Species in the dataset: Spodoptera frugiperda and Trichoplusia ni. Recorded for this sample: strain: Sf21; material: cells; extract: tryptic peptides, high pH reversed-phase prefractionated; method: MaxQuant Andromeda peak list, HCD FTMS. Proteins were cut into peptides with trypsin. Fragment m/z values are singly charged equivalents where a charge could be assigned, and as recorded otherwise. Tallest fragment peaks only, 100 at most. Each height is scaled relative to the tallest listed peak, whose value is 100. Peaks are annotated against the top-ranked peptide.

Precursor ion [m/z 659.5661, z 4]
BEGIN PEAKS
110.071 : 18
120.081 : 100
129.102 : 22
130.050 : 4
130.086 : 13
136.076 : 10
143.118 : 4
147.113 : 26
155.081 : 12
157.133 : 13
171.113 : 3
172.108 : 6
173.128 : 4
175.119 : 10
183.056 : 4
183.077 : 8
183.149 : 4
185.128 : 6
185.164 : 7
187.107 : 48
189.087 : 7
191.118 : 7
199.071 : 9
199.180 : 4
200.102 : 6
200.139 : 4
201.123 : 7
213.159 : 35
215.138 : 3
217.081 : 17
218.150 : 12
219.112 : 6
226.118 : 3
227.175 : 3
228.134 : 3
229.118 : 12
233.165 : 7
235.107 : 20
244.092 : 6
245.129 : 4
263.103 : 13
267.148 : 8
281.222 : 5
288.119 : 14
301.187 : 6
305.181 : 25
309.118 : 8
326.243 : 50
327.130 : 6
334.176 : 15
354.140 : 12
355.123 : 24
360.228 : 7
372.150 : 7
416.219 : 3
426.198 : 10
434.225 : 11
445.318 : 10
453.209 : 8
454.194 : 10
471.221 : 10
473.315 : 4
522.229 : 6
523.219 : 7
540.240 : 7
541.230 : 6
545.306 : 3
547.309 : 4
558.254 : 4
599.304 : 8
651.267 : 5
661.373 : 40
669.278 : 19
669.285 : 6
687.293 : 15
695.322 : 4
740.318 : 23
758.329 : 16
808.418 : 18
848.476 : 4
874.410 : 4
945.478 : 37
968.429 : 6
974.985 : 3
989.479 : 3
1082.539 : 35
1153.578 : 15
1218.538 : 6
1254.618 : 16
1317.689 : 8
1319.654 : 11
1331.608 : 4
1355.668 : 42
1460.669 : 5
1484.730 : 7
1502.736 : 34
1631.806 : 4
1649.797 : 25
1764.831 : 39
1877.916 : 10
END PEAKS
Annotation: 147.113 is y1 +K, 218.150 is y2 +A, 305.181 is y3 +S, 434.225 is y4 +E, 547.309 is y5 +I, 808.418 is y7 +FN, 945.478 is y8 +H, 1082.539 is y9 +H, 1153.578 is y10 +A, 1254.618 is y11 +T, 1355.668 is y12 +T, 1502.736 is y13 +F, 1649.797 is y14 +F, 1764.831 is y15 +D, 1877.916 is y16 +I, 974.985 is y17 2+ +A, 200.102 is b2 +QA, 372.150 is b4 +GD, 471.221 is b5 +V, 558.254 is b6 +S, 687.293 is b7 +E, 758.329 is b8 +A, 129.102 is y1-H2O, 130.086 is y1-NH3, 200.139 is y2-H2O, 201.123 is y2-NH3, 416.219 is y4-H2O, 1484.730 is y13-H2O, 1631.806 is y14-H2O, 874.410 is y15-NH3 2+, 183.077 is b2-NH3, 354.140 is b4-H2O, 355.123 is b4-NH3, 453.209 is b5-H2O, 454.194 is b5-NH3, 540.240 is b6-H2O, 541.230 is b6-NH3, 669.285 is b7-H2O, 740.318 is b8-H2O, 968.429 is b10-H2O, 172.108 is a2, 157.133 is int(AI-CO), 185.128 is int(AI), 187.107 is int(VS), 189.087 is int(SE-CO), 199.071 is int(SE-H2O), 217.081 is int(SE), 228.134 is int(NI), 229.118 is int(ID), 235.107 is int(DF-CO), 244.092 is int(AGD), 263.103 is int(DF), 288.119 is int(SEA), 110.071 is imm H, 120.081 is imm F
Peptide call: QAGDVSEAIDFFTTAHHFNIESAK, 99%
Calculated monoisotopic mass: 2634.2350 Da | Intensity explained: 69% | Bond coverage: 20 of 23 | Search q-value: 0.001 | Stretches of unproven order: Q1-A2, G3-D4, F18-N19